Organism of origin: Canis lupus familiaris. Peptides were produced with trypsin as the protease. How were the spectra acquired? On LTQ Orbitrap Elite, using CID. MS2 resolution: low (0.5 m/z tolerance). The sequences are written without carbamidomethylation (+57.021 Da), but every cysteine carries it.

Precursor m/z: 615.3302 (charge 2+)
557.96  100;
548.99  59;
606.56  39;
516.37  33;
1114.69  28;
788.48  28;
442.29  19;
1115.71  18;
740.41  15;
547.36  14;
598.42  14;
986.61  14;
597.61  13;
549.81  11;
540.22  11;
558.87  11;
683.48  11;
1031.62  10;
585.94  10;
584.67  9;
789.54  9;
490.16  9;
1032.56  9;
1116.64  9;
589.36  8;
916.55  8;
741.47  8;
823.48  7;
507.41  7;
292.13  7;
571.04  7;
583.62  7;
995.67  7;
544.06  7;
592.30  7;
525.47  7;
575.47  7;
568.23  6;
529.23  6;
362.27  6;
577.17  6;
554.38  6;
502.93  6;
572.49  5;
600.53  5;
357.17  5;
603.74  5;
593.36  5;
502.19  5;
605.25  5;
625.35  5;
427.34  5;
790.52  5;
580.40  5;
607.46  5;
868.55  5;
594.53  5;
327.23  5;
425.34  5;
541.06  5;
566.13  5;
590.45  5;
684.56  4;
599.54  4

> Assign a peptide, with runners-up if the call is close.
VVYKGPGSPTQP
Probability: 0.99

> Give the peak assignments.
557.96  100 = b11^2+;
548.99  59 = b11-H2O^2+;
606.56  39 = prec-H2O^2+;
516.37  33 = y10^2+;
1114.69  28 = b11;
788.48  28 = b8;
442.29  19 = y4;
1115.71  18 = b11 iso1;
740.41  15 = y8;
547.36  14 = b5;
598.42  14 = n/a;
986.61  14 = b10;
597.61  13 = n/a;
549.81  11 = n/a;
540.22  11 = n/a;
558.87  11 = n/a;
683.48  11 = y7 or b7-H2O;
1031.62  10 = y10;
585.94  10 = n/a;
584.67  9 = n/a;
789.54  9 = b8 iso1;
490.16  9 = n/a;
1032.56  9 = n/a;
1116.64  9 = n/a;
589.36  8 = n/a;
916.55  8 = n/a;
741.47  8 = y8 iso1;
823.48  7 = n/a;
507.41  7 = n/a;
292.13  7 = n/a;
571.04  7 = n/a;
583.62  7 = n/a;
995.67  7 = n/a;
544.06  7 = n/a;
592.30  7 = n/a;
525.47  7 = n/a;
575.47  7 = n/a;
568.23  6 = y6-H2O;
529.23  6 = n/a;
362.27  6 = b3;
577.17  6 = n/a;
554.38  6 = n/a;
502.93  6 = n/a;
572.49  5 = n/a;
600.53  5 = n/a;
357.17  5 = n/a;
603.74  5 = n/a;
593.36  5 = n/a;
502.19  5 = n/a;
605.25  5 = n/a;
625.35  5 = n/a;
427.34  5 = n/a;
790.52  5 = n/a;
580.40  5 = n/a;
607.46  5 = n/a;
868.55  5 = n/a;
594.53  5 = n/a;
327.23  5 = y3-H2O;
425.34  5 = y4-NH3;
541.06  5 = n/a;
566.13  5 = n/a;
590.45  5 = n/a;
684.56  4 = n/a;
599.54  4 = n/a

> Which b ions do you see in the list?
b3, b5, b8, b10 and b11.

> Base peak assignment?
m/z 557.96, ion b11^2+, the first 11 residues (VVYKGPGSPTQ), charge 2+.

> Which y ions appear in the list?
y4, y8 and y10.